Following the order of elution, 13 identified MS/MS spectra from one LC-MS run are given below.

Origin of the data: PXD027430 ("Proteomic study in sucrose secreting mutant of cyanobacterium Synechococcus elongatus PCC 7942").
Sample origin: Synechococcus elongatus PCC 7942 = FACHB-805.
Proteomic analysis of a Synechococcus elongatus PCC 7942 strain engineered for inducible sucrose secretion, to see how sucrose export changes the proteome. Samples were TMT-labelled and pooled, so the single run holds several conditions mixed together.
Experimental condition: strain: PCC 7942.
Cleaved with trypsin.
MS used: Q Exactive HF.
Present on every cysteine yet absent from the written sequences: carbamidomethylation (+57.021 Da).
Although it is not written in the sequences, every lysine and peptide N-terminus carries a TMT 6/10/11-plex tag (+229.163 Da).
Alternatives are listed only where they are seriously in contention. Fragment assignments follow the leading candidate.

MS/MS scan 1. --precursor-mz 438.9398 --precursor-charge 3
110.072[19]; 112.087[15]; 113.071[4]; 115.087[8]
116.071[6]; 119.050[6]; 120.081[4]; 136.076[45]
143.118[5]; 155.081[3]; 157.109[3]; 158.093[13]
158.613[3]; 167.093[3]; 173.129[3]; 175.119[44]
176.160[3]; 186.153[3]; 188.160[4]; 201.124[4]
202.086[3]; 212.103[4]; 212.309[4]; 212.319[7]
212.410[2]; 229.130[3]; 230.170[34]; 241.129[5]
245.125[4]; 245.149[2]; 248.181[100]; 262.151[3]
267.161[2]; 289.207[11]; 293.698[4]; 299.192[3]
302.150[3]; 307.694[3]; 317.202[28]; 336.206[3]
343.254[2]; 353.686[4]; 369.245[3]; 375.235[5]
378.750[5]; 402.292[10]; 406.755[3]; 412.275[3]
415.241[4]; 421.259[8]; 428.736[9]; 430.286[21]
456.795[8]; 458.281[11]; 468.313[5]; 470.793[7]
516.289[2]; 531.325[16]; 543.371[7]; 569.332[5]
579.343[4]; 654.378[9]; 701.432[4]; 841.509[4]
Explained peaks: [(175.12, "y1"), (262.15, "y2"), (375.24, "y3"), (531.33, "y5"), (701.43, "y7"), (307.69, "b3^2"), (336.21, "b4^2"), (841.51, "b6"), (421.26, "b6^2"), (470.79, "b7^2"), (157.11, "y1-H2O"), (158.09, "y1-NH3"), (245.13, "y2-NH3"), (468.31, "b2-NH3"), (654.38, "b4-NH3"), (112.09, "imm. R-NH3"), (230.17, "intact tag")]
Best hit: RVEGIGVISR
Confidence: 99%
Could also be: n/a
Formula: C54[13C]4H104N17[15N]O16 | Intensity explained: 31% | Protein match: NAD(P)H-quinone oxidoreductase subunit H (ndhH, Q31ME6) | Organism: Synechococcus elongatus

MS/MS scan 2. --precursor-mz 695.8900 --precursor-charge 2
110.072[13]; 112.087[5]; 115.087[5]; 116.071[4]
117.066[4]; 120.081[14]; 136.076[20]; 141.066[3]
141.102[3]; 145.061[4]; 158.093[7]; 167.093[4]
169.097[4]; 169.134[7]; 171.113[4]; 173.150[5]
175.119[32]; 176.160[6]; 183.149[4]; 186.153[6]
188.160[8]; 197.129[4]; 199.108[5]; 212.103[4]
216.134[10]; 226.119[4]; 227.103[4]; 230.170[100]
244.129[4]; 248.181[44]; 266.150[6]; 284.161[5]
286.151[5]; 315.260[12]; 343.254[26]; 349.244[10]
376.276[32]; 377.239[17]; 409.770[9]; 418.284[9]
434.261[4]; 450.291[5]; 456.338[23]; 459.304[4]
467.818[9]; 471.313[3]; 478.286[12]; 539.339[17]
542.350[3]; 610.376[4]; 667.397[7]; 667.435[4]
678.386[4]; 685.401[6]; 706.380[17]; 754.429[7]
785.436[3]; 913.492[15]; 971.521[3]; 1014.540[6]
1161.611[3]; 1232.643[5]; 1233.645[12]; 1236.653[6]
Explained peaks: [(175.12, "y1"), (685.40, "y6"), (913.49, "y8"), (1014.54, "y9"), (377.24, "b1"), (478.29, "b2"), (706.38, "b4"), (158.09, "y1-NH3"), (286.15, "y2-NH3"), (971.52, "b7-H2O"), (349.24, "a1"), (450.29, "a2"), (678.39, "a4"), (266.15, "internal PVS-H2O"), (284.16, "internal PVS"), (112.09, "imm. R-NH3"), (120.08, "imm. F"), (230.17, "intact tag")]
Best hit: FTPMPVSVQR
Confidence: 90%
Could also be: n/a
Formula: C60[13C]4H104N15[15N]O16S | Intensity explained: 41%

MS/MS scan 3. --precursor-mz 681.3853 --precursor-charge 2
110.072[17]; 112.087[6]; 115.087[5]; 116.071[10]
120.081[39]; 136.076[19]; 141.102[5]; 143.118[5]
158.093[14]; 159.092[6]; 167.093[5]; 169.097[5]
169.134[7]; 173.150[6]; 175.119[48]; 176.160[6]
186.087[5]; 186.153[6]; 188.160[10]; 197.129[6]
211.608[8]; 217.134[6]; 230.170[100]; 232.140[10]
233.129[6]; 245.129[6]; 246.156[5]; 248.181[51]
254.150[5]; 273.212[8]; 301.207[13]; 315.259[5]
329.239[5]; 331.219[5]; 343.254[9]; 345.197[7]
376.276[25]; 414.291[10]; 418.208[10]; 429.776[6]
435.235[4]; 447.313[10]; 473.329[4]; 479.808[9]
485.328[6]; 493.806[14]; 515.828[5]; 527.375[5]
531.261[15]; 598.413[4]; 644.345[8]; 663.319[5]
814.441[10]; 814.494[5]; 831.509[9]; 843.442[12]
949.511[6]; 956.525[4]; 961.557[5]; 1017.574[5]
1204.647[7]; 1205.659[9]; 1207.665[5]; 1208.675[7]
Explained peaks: [(175.12, "y1"), (435.24, "y3"), (831.51, "y7"), (1017.57, "y9"), (345.20, "b1"), (531.26, "b3"), (644.35, "b4"), (158.09, "y1-NH3"), (418.21, "y3-NH3"), (112.09, "imm. R-NH3"), (136.08, "imm. Y"), (230.17, "intact tag")]
Best hit: DADLIGIPYR
Confidence: 99%
Could also be: n/a
Formula: C59[13C]4H101N14[15N]O18 | Intensity explained: 35%
Probably co-isolated: AIALSEFVQR, 2+, precursor 681.90. Ions: b2 414.29, b3 485.33, b4 598.41, y8 949.51, b7 961.56

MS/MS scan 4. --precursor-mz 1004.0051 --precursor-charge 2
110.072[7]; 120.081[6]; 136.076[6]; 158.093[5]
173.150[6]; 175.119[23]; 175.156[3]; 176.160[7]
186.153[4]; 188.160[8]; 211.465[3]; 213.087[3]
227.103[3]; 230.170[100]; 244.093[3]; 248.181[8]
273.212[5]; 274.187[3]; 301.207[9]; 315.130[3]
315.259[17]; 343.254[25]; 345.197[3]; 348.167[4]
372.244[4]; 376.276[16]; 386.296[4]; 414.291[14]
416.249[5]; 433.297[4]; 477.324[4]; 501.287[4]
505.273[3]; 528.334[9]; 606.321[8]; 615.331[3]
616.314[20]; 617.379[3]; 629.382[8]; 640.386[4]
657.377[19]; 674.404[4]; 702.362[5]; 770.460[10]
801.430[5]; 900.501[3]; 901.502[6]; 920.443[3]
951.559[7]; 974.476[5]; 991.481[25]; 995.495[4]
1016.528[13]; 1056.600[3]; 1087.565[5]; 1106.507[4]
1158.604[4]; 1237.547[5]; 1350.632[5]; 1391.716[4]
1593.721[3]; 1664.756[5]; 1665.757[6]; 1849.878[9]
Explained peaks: [(175.12, "y1"), (274.19, "y2"), (505.27, "y5"), (606.32, "y6"), (920.44, "y9"), (991.48, "y10"), (1106.51, "y11"), (1237.55, "y12"), (1350.63, "y13"), (1593.72, "y15"), (1664.76, "y16"), (343.25, "b1"), (414.29, "b2"), (528.33, "b3"), (657.38, "b4"), (770.46, "b5"), (901.50, "b6"), (1016.53, "b7"), (1087.57, "b8"), (1158.60, "b9"), (158.09, "y1-NH3"), (315.26, "a1"), (386.30, "a2"), (629.38, "a4"), (995.50, "prec-NH3^2"), (244.09, "internal NE"), (315.13, "internal ANE"), (230.17, "intact tag"), (1665.76, "y16+i")]
Best hit: LANELMDAANETGSSVR
Confidence: 99%
Could also be: n/a
Formula: C79[13C]4H140N23[15N]O31S | Intensity explained: 63% | Protein match: Small ribosomal subunit protein uS7 (rpsG, Q31PV3) | Organism: Synechococcus elongatus

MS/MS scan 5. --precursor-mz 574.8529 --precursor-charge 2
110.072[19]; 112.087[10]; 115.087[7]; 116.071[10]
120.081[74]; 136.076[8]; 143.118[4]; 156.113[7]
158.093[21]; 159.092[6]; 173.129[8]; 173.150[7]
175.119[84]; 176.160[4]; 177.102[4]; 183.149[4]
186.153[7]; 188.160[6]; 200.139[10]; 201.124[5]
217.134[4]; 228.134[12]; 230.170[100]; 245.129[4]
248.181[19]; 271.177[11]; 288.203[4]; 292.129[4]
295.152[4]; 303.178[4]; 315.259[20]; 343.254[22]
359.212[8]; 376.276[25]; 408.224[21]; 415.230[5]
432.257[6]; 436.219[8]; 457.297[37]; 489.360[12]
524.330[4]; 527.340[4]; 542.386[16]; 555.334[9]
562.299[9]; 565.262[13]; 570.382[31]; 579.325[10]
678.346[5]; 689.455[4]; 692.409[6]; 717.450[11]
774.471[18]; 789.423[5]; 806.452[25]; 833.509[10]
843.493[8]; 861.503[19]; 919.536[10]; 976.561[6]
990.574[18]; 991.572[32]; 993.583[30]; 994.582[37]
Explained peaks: [(175.12, "y1"), (288.20, "y2"), (432.26, "y4"), (579.33, "y5"), (692.41, "y6"), (806.45, "y7"), (343.25, "b1"), (457.30, "b2"), (570.38, "b3"), (717.45, "b4"), (774.47, "b5"), (861.50, "b6"), (158.09, "y1-NH3"), (271.18, "y2-NH3"), (415.23, "y4-NH3"), (562.30, "y5-NH3"), (789.42, "y7-NH3"), (843.49, "b6-H2O"), (315.26, "a1"), (542.39, "a3"), (689.46, "a4"), (833.51, "a6"), (173.13, "internal SL-CO"), (200.14, "internal NI-CO"), (201.12, "internal SL"), (228.13, "internal NI"), (292.13, "internal FGS"), (112.09, "imm. R-NH3"), (120.08, "imm. F"), (230.17, "intact tag")]
Best hit: INIFGSLR
Confidence: 99%
Could also be: n/a
Formula: C50[13C]4H90N13[15N]O13 | Intensity explained: 62% | Protein match: Twitching motility protein (Synpcc7942_2349, Q31KP0) | Organism: Synechococcus elongatus

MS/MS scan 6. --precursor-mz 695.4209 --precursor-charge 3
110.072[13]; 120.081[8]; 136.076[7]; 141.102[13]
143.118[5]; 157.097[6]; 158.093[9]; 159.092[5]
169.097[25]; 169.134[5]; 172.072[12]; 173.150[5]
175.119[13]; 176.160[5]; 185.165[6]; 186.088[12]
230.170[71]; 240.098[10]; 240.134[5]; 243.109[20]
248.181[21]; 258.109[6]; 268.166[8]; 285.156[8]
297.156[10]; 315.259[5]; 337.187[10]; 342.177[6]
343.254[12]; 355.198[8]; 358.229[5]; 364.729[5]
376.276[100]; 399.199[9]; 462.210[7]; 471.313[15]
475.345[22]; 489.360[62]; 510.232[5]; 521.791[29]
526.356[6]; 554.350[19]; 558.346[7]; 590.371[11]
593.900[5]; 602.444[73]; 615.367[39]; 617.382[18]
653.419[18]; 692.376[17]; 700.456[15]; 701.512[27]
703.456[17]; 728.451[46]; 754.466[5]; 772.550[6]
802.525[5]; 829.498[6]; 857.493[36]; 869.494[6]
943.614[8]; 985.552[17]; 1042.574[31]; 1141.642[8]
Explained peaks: [(376.28, "y1"), (489.36, "y2"), (602.44, "y3"), (701.51, "y4"), (772.55, "y5"), (943.61, "y7"), (343.25, "b1"), (471.31, "b2"), (558.35, "b3"), (615.37, "b4"), (728.45, "b5"), (857.49, "b6"), (985.55, "b7"), (1042.57, "b8"), (1141.64, "b9"), (315.26, "a1"), (700.46, "a5"), (829.50, "a6"), (157.10, "internal GV"), (158.09, "internal QG-CO"), (172.07, "internal GN"), (186.09, "internal QG"), (240.10, "internal EQ-H2O"), (243.11, "internal GNA"), (258.11, "internal EQ"), (285.16, "internal QGV"), (342.18, "internal QGVG"), (230.17, "intact tag")]
Best hit: LQSGIEQGVGNAVLIK
Confidence: 99%
Could also be: n/a
Formula: C87[13C]8H164N22[15N]2O27 | Intensity explained: 64% | Protein match: Enolase (eno, Q31QJ8) | Organism: Synechococcus elongatus
Probably co-isolated: AGPVVTDQGNLVLDVK, 3+, precursor 695.08. Ions: b2 358.23, y2 475.35, b4 554.35, y3 590.37, b5 653.42, y4 703.46, b6 754.47, y5 802.53, b7 869.49

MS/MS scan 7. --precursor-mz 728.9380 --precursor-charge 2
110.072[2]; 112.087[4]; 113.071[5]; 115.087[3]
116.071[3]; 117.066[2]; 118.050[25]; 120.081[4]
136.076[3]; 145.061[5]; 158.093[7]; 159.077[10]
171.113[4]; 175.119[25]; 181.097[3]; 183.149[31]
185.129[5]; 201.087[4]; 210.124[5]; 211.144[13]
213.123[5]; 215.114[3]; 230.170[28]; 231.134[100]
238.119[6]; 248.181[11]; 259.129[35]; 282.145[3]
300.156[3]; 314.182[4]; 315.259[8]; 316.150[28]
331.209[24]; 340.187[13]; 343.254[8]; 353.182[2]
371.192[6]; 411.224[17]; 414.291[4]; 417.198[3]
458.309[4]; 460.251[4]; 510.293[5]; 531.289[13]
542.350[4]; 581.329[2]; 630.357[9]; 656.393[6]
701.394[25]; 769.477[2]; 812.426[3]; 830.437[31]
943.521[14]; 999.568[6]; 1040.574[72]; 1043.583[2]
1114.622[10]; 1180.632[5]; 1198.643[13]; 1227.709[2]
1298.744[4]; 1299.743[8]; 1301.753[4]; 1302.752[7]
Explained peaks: [(175.12, "y1"), (458.31, "y4"), (1043.58, "y9"), (1114.62, "y10"), (343.25, "b1"), (414.29, "b2"), (542.35, "b3"), (656.39, "b4"), (769.48, "b5"), (999.57, "b7"), (158.09, "y1-NH3"), (215.11, "y2-NH3"), (315.26, "a1"), (112.09, "imm. R-NH3"), (230.17, "intact tag")]
Best hit: IAQNITELIGR
Confidence: 90%
Could also be: n/a
Formula: C61[13C]4H114N17[15N]O19 | Intensity explained: 16% | Protein match: Cysteine synthase (Synpcc7942_1466, Q31N73) | Organism: Synechococcus elongatus

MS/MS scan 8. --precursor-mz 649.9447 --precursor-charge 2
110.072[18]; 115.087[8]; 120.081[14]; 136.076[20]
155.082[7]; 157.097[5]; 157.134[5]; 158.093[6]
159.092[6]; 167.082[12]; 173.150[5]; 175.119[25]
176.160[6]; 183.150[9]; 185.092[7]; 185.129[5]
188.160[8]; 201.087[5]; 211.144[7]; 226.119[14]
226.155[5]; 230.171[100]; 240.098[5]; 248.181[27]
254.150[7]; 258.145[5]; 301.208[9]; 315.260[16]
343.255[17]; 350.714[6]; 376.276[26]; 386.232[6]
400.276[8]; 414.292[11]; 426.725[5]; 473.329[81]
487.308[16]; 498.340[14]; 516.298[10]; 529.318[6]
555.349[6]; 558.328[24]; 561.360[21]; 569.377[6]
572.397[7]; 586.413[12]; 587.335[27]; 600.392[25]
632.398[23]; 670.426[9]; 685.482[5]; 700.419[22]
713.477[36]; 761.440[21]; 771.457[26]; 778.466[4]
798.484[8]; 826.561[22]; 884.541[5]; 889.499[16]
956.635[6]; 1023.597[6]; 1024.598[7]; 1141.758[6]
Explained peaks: [(376.28, "y1"), (473.33, "y2"), (586.41, "y3"), (956.64, "y7"), (343.26, "b1"), (400.28, "b2"), (487.31, "b3"), (600.39, "b4"), (713.48, "b5"), (826.56, "b6"), (315.26, "a1"), (572.40, "a4"), (685.48, "a5"), (258.15, "internal GSL"), (230.17, "intact tag")]
Best hit: IGSLLLPK
Confidence: 99%
Could also be: n/a
Formula: C56[13C]8H113N11[15N]2O14 | Intensity explained: 42%

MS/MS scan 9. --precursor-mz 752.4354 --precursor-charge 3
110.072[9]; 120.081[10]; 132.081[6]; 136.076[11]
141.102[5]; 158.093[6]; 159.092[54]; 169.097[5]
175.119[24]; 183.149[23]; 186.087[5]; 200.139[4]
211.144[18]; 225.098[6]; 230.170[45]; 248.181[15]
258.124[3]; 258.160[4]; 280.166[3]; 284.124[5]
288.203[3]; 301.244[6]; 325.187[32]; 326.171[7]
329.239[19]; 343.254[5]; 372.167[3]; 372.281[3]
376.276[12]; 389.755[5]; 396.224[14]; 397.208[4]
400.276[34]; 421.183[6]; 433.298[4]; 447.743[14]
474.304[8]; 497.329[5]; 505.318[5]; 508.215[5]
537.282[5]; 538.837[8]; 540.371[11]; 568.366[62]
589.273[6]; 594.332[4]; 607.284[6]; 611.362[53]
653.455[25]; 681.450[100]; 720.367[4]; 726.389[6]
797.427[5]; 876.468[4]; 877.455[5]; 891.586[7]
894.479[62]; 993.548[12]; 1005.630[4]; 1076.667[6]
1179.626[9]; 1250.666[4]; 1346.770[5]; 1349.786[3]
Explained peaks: [(175.12, "y1"), (288.20, "y2"), (474.30, "y4"), (611.36, "y5"), (726.39, "y6"), (797.43, "y7"), (894.48, "y8"), (447.74, "y8^2"), (993.55, "y9"), (1179.63, "y10"), (1250.67, "y11"), (329.24, "b1"), (400.28, "b2"), (497.33, "b3"), (568.37, "b4"), (681.45, "b5"), (891.59, "b7"), (1005.63, "b8"), (1076.67, "b9"), (158.09, "y1-NH3"), (594.33, "y5-NH3"), (876.47, "y8-H2O"), (877.46, "y8-NH3"), (301.24, "a1"), (372.28, "a2"), (540.37, "a4"), (653.46, "a5"), (141.10, "internal AP-CO"), (169.10, "internal AP"), (183.15, "internal IP-CO"), (186.09, "internal NA"), (211.14, "internal IP"), (225.10, "internal HS"), (258.12, "internal AW"), (284.12, "internal PAD"), (325.19, "internal PLN"), (372.17, "internal NAW"), (396.22, "internal PLNA"), (421.18, "internal PADH"), (508.22, "internal PADHS"), (607.28, "internal PADHSV"), (110.07, "imm. H"), (159.09, "imm. W"), (230.17, "intact tag")]
Best hit: VAPAIPLNAWVPADHSVIR
Confidence: 99%
Could also be: n/a
Formula: C102[13C]4H168N27[15N]O26 | Intensity explained: 86% | Protein match: Ferredoxin--nitrite reductase (nirA, P39661) | Organism: Synechococcus elongatus

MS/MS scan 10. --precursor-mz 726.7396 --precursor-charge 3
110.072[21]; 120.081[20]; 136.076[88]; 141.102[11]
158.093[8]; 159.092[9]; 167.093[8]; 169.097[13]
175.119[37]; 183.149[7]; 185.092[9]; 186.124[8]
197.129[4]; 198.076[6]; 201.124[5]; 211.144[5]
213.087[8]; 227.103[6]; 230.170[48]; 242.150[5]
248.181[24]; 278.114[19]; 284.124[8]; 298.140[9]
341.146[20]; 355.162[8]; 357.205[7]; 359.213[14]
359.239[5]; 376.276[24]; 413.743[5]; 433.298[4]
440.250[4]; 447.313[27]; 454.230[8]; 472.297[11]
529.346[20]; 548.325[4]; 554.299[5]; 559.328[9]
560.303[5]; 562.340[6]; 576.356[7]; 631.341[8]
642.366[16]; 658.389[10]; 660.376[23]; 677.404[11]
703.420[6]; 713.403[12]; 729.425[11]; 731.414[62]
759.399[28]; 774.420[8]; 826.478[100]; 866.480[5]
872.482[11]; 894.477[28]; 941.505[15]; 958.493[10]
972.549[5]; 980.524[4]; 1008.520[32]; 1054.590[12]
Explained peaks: [(376.28, "y1"), (447.31, "y2"), (576.36, "y3"), (677.40, "y4"), (560.30, "b3"), (631.34, "b4"), (759.40, "b5"), (872.48, "b6"), (559.33, "y3-NH3"), (660.38, "y4-NH3"), (159.09, "imm. W"), (230.17, "intact tag")]
Best hit: SWGAQIIGMTNLTEAK
Confidence: 99%
Could also be: n/a
Formula: C91[13C]8H162N22[15N]2O28S | Intensity explained: 21% | Protein match: S-methyl-5'-thioadenosine phosphorylase (mtnP, Q31PR6) | Organism: Synechococcus elongatus

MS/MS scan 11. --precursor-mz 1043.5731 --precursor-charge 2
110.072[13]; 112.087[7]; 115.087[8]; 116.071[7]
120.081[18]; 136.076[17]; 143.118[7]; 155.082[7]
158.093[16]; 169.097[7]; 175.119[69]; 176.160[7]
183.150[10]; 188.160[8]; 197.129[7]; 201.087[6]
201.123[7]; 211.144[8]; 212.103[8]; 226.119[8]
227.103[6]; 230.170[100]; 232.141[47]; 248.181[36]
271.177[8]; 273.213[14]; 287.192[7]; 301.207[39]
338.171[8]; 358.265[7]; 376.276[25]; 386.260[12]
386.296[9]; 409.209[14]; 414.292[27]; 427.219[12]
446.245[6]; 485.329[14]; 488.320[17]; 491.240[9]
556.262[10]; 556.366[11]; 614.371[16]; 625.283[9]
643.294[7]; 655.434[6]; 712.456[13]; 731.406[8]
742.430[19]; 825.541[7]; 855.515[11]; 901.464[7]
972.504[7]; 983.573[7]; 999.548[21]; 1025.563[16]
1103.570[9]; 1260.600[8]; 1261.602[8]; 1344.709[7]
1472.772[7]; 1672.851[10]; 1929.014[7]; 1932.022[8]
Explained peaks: [(175.12, "y1"), (232.14, "y2"), (731.41, "y7"), (1103.57, "y11"), (1344.71, "y13"), (1472.77, "y14"), (1672.85, "y16"), (301.21, "b1"), (414.29, "b2"), (485.33, "b3"), (614.37, "b4"), (742.43, "b5"), (855.52, "b6"), (983.57, "b7"), (158.09, "y1-NH3"), (273.21, "a1"), (386.30, "a2"), (112.09, "imm. R-NH3"), (230.17, "intact tag")]
Best hit: AIAEQLQGSVELLASDGR
Confidence: 99%
Could also be: n/a
Formula: C86[13C]4H153N24[15N]O31 | Intensity explained: 49% | Protein match: NAD(P)H-quinone oxidoreductase subunit O (ndhO, Q8GIT3) | Organism: Synechococcus elongatus

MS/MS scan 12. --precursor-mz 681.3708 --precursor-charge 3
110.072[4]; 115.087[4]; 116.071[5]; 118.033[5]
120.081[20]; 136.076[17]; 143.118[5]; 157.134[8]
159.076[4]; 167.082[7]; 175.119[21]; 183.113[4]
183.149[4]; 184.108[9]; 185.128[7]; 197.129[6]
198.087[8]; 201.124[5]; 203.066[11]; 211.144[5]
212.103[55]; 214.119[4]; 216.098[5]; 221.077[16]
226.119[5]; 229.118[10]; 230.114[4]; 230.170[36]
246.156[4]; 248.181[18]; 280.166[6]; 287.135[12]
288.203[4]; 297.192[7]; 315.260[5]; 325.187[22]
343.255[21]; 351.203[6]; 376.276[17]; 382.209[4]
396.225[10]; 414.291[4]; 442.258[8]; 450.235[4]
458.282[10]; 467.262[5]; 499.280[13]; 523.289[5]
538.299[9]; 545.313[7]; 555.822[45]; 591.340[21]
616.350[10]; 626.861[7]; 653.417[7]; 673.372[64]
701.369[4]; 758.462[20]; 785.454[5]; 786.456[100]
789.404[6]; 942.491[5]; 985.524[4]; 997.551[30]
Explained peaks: [(221.08, "y2"), (343.26, "b1"), (458.28, "b2"), (545.31, "b3"), (616.35, "b4"), (673.37, "b5"), (786.46, "b6"), (997.55, "b8"), (203.07, "y2-H2O"), (315.26, "a1"), (758.46, "a6"), (198.09, "internal SAG-H2O"), (212.10, "internal SAA-H2O"), (214.12, "internal AAA"), (216.10, "internal SAG"), (230.11, "internal SAA"), (287.14, "internal GSAA"), (325.19, "internal LPN"), (382.21, "internal GLPN"), (396.23, "internal PNLA"), (467.26, "internal PNLAA"), (538.30, "internal PNLAAA"), (230.17, "intact tag")]
Best hit: LDSAGLPNLAAAVGSAAIDS
Confidence: 90%
Could also be: n/a
Formula: C85[13C]4H149N22[15N]O31 | Intensity explained: 57%

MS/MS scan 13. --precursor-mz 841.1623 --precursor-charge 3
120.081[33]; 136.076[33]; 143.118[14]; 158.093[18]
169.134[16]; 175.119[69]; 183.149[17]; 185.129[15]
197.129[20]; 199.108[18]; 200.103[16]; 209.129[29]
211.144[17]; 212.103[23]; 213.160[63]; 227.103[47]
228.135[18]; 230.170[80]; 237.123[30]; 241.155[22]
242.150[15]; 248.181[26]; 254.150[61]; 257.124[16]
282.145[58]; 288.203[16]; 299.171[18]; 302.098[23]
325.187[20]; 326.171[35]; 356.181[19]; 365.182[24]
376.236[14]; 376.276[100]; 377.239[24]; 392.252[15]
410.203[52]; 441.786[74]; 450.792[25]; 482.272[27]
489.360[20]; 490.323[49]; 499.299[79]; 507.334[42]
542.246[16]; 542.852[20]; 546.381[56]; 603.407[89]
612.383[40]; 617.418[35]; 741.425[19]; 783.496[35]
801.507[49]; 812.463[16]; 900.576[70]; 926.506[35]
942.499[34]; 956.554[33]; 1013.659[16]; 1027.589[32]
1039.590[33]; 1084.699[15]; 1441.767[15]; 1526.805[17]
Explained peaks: [(175.12, "y1"), (288.20, "y2"), (499.30, "y4"), (612.38, "y5"), (741.43, "y6"), (812.46, "y7"), (926.51, "y8"), (1039.59, "y9"), (377.24, "b1"), (490.32, "b2"), (603.41, "b3"), (801.51, "b5"), (900.58, "b6"), (1013.66, "b7"), (1084.70, "b8"), (158.09, "y1-NH3"), (482.27, "y4-NH3"), (783.50, "b5-H2O"), (299.17, "internal LNA"), (325.19, "internal LPN"), (120.08, "imm. F"), (230.17, "intact tag")]
Best hit: FLLPTVLAAAQQLNAELPNLR
Confidence: 99%
Could also be: n/a
Formula: C113[13C]4H194N29[15N]O31 | Intensity explained: 40%